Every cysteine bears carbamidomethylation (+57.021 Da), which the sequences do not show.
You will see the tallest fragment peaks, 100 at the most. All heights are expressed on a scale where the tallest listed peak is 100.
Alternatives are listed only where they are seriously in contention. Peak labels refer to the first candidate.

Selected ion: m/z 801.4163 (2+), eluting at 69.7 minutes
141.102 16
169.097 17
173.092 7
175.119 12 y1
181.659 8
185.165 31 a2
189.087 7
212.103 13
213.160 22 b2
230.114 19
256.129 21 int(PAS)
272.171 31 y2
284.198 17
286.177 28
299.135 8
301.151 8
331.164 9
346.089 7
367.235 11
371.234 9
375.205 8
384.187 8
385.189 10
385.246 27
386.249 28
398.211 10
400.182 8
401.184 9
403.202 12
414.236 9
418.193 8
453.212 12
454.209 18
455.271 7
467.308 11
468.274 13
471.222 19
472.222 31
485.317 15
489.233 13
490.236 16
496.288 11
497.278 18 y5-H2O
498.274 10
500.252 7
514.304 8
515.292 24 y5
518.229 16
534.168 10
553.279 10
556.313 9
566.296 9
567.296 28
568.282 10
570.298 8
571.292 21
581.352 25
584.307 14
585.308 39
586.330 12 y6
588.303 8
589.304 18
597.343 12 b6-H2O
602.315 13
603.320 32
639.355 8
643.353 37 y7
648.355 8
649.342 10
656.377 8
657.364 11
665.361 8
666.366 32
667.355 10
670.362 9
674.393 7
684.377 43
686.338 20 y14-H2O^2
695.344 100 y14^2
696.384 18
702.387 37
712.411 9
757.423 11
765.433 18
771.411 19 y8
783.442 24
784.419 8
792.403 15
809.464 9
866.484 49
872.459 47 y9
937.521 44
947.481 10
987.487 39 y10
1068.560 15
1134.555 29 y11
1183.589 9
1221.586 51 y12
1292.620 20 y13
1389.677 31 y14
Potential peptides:
1. VLPASFDTQGAGSVPR (firm)
Mods: none; Elemental formula: C70H112N20O23; Monoisotopic mass: 1600.8209 Da; Bond coverage: 12 of 15; Organism: Mycobacterium tuberculosis; Stretches of unproven order: V1-L2, G12-V14
Further peaks fit a co-eluting peptide: TSDDDMAGLDLGHVR/2 at m/z 801.37, with b2 189.087, b5 534.168, y5 581.352, y7 809.464, y8 866.484, y9 937.521, y10 1068.560, y11 1183.589

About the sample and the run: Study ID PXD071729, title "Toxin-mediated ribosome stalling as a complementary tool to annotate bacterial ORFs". Material from Mycobacterium tuberculosis H37Rv was analysed. Digested with trypsin. Data were collected on Orbitrap Eclipse.